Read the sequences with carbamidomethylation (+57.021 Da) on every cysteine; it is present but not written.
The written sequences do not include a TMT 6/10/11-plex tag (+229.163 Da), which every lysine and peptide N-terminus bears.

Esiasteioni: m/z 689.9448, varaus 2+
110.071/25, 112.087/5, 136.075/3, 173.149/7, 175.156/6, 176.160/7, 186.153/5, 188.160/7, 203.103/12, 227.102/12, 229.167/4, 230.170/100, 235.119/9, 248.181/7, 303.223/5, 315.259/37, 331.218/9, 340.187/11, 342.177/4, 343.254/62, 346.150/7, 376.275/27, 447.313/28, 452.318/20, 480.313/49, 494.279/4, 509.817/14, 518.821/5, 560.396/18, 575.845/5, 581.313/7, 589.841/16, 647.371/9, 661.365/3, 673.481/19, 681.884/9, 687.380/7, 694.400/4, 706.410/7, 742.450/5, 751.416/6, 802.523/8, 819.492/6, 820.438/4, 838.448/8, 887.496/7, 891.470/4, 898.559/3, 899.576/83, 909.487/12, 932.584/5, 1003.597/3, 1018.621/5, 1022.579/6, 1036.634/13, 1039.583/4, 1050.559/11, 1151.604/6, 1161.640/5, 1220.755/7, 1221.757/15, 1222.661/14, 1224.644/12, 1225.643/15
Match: IHPELLAK
Confidence in the match: 0.99
Also possible: none close
Molecular formula: C59[13C]8H113N13[15N]2O15
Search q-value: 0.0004
Precursor neutral mass: 1377.875 Da
Residues the ladder does not order: none
Peak labels: 110.071 [imm H], 227.102 [internal PE], 230.170 [tag ion], 235.119 [internal HP], 315.259 [a1], 340.187 [internal PEL], 343.254 [b1], 376.275 [y1], 447.313 [y2], 452.318 [a2], 480.313 [b2], 509.817 [y7-18^2], 518.821 [y7^2], 560.396 [y3], 673.481 [y4], 706.410 [b4], 802.523 [y5], 819.492 [b5], 899.576 [y6], 932.584 [b6], 1018.621 [y7-18], 1036.634 [y7]

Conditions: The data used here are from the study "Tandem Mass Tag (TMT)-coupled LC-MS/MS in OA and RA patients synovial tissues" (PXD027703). Taxonomy: Homo sapiens. For digestion, trypsin was used. These are HCD spectra acquired on Q Exactive.